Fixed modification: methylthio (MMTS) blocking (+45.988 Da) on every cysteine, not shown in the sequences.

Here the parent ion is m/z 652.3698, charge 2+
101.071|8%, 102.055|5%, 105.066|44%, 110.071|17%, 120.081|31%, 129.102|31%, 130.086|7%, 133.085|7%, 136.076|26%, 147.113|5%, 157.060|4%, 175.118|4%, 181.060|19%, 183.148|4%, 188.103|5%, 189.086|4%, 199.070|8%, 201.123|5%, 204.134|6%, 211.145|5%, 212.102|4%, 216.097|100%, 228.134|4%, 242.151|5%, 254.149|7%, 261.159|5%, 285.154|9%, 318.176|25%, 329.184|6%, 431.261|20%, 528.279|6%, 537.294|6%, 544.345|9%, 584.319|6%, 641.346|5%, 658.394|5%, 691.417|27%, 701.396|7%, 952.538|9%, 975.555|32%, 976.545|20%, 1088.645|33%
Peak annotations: 147.113: y1 +K, 204.134: y2 +G, 318.176: y3 +N, 431.261: y4 +L, 544.345: y5 +L, 691.417: y6 +F, 975.555: y9 +GNI, 1088.645: y10 +I, 216.097: b2 +SQ, 329.184: b3 +I, 129.102: y1-H2O, 130.086: y1-NH3, 199.070: b2-NH3, 188.103: a2, 228.134: int NI, 242.151: int QI, 261.159: int IF, 285.154: int IGN, 101.071: imm. Q, 120.081: imm. F
Sequences that fit: {"SQIGNIFLLNGK": 0.99}
Modified residues: none; Formula: C59H98N16O17; Error: -3.5 ppm; Bond coverage: 8 of 11; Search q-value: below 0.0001

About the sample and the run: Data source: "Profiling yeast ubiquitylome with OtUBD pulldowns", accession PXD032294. Source species: Saccharomyces cerevisiae. Enzyme used for proteolysis: trypsin. MS instrument: Q Exactive.